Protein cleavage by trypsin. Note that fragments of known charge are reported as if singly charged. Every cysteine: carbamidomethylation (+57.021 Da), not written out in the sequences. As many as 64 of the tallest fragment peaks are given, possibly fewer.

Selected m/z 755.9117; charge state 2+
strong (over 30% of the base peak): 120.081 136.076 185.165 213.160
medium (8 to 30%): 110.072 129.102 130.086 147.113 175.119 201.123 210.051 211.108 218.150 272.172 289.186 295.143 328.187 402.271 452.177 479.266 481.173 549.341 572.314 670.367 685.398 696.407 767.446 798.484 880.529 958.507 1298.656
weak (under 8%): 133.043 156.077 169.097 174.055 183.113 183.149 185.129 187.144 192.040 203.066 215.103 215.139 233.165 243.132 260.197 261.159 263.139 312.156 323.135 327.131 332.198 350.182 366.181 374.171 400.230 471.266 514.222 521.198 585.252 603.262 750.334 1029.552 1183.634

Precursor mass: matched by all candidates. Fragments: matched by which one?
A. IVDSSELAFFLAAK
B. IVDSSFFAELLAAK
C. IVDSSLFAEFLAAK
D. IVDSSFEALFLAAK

Selected: A, IVDSSELAFFLAAK. Compare the matched b and y ions: 12 for A, 8 for B, 9 for C and 9 for D.

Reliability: near certain, 99%
Ions assigned:
imm. F 120.081
y1-H2O 129.102
y1-NH3 130.086
y1 147.113
int LA 185.129
a2 185.165
y2-NH3 201.123
int DS 203.066
b2 213.160
int VD 215.103
int EL-CO 215.139
y2 218.150
int FL-CO 233.165
int EL 243.132
int FL 261.159
y3 289.186
int FF 295.143
b3 328.187
int LAF 332.198
int AFF 366.181
y4 402.271
int LAFF 479.266
y5 549.341
y6 696.407
y7 767.446
y8 880.529
y11 1183.634
y12 1298.656